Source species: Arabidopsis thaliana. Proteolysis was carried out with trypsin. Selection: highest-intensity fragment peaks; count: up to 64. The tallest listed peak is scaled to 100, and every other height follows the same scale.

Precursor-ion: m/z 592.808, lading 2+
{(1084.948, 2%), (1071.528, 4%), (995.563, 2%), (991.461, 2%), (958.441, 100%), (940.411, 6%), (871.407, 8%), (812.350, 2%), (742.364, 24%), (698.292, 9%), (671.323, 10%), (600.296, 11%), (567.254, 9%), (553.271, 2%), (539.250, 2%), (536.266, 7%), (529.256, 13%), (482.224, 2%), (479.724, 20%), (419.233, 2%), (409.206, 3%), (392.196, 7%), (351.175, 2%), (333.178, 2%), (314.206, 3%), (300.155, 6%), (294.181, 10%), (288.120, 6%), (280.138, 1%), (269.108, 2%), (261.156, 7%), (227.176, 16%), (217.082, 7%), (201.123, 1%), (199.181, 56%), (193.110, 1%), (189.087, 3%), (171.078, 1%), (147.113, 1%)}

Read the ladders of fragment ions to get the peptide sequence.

The neutral mass of the precursor (m/z 592.808, 2+) is 1183.601 Da.

Reading the y ions from the C-terminus, with water plus a proton (19.018) as the start:
y1 147.113: +128.095 = K
y2 261.156: +114.043 = N
y3 392.196: +131.040 = M
y4 529.256: +137.060 = H
y5 600.296: +71.040 = A
y6 671.323: +71.027 = A
y7 742.364: +71.041 = A
y8 871.407: +129.043 = E
y9 958.441: +87.034 = S
y10 1071.528: +113.087 = L/I
Remaining mass between the last y ion and MH+: 113.08 = L/I

b series, read from the N-terminus, beginning at a proton (1.007):
b2 227.176: +226.169 = tentatively L/I + L/I
b3 314.206: +87.030 = S

Match = LISEAAAHMNK, mass (calc.) = 1183.602 Da. The ladders do not distinguish L from I.

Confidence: 0.99
Interpreted peaks: {"958.441": "y9", "199.181": "a2", "742.364": "y7", "479.724": "y9++", "227.176": "b2", "529.256": "y4", "600.296": "y5", "671.323": "y6", "871.407": "y8", "392.196": "y3", "536.266": "y10++", "217.082": "SE internal", "261.156": "y2", "288.120": "SEA internal", "1071.528": "y10", "189.087": "SE-CO internal", "314.206": "b3", "269.108": "HM internal", "351.175": "AAAH internal", "147.113": "y1", "201.123": "IS internal"}